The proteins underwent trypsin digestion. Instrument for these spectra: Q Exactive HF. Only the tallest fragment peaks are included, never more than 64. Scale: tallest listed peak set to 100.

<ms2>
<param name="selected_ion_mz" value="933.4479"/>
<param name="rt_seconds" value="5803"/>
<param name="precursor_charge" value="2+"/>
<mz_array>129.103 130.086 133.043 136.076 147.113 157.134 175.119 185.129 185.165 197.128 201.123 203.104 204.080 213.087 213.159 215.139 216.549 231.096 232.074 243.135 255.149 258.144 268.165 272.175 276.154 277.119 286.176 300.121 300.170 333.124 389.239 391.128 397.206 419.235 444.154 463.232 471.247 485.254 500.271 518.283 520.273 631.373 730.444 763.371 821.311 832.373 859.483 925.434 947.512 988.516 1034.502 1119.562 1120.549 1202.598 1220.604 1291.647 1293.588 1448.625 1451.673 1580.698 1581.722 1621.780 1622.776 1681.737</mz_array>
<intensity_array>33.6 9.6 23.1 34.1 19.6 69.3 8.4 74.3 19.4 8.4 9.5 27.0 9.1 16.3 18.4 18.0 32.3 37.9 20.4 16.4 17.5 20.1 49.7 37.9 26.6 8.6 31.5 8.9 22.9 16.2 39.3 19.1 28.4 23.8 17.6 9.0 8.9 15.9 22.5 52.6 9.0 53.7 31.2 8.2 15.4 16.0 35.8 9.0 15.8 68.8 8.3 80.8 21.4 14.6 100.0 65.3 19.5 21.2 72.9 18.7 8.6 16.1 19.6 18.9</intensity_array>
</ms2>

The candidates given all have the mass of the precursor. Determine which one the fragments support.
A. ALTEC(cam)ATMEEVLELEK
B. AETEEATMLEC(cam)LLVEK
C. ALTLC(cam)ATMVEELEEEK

The answer is A. Matched b and y ion counts: 16 for A, 2 for B and 6 for C.

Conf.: firm
Fragment ions: y1-H2O+ at 129.10 | y1-NH3+ at 130.09 | Imm-C(cam) at 133.04 | y1+ at 147.11 | a2+ at 157.13 | b2+ at 185.13 | internal VL-CO at 185.17 | internal LT-H2O at 197.13 | internal TE-CO at 203.10 | internal C(cam)A-CO at 204.08 | internal TE-H2O at 213.09 | internal VL at 213.16 | internal LT at 215.14 | internal TE at 231.10 | internal C(cam)A at 232.07 | internal LE at 243.14 | y2-H2O+ at 258.14 | b3-H2O+ at 268.17 | y2+ at 276.15 | b3+ at 286.18 | internal C(cam)AT at 333.12 | y3+ at 389.24 | internal TEC(cam) at 391.13 | b4-H2O+ at 397.21 | internal EEVL at 471.25 | y4-H2O+ at 500.27 | y4+ at 518.28 | y5+ at 631.37 | y6+ at 730.44 | y14-H2O++ at 832.37 | y7+ at 859.48 | y8+ at 988.52 | y9+ at 1119.56 | y10-H2O+ at 1202.60 | y10+ at 1220.60 | y11+ at 1291.65 | y12+ at 1451.67 | y13+ at 1580.70 | y14+ at 1681.74